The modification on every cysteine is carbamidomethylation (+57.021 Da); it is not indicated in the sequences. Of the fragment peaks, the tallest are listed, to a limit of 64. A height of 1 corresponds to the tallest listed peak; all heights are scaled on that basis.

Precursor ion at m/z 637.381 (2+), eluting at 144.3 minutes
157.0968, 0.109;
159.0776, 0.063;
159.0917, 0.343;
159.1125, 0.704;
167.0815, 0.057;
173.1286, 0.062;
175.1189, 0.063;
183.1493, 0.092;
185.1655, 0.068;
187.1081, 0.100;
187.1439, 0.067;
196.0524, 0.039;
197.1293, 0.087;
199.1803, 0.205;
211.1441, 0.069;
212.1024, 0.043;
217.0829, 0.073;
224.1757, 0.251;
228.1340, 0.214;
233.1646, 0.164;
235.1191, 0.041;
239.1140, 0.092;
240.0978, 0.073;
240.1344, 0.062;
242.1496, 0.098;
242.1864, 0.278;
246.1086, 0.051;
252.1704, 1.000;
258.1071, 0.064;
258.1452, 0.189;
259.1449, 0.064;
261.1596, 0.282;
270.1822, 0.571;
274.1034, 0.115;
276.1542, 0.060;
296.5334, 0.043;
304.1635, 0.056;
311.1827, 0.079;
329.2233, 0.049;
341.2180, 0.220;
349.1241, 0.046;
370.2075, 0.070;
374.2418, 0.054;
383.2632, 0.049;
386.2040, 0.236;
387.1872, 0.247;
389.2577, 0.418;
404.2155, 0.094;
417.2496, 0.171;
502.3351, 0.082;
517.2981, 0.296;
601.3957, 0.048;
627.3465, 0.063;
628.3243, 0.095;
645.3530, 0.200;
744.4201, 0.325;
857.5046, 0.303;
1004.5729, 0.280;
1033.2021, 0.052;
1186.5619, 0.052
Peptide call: [Formyl]-KLFLVQLQEK
Probability correct: 0.85
Runners-up: another sequence or form (0.15)
Monoisotopic mass: 1272.7442 Da
Cleavages seen: 8 of 9
Source protein: Cleavage and polyadenylation specificity factor subunit 5 (Nudt21, Q9CQF3)
Residues: 173-182
Organism: Mus musculus
Neutral mass: 1272.747 Da
Explained peaks:
y2 +EK 276.1542
y3 +Q 404.2155
y4 +L 517.2981
y5 +Q 645.3530
y6 +V 744.4201
y7 +L 857.5046
y8 +F 1004.5729
b1 +[Formyl]-K 157.0968
b2 +L 270.1822
b3 +F 417.2496
y2-18 258.1452
y3-18 386.2040
y3-17 387.1872
y5-18 627.3465
y5-17 628.3243
b2-18 252.1704
a2 242.1864
a3 389.2577
internal VQ 228.1340
internal LF-28 233.1646
internal QE-18 240.0978
internal QL 242.1496
internal QE 258.1071
internal LF 261.1596
internal LVQ 341.2180
internal QLQ 370.2075
internal LFL 374.2418

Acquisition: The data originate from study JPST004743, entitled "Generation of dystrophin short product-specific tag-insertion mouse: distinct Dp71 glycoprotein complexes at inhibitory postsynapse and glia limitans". Sample from Mus musculus. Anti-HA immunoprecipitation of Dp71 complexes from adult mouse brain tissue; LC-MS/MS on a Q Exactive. Protease used: trypsin. Measured on Q Exactive (HCD).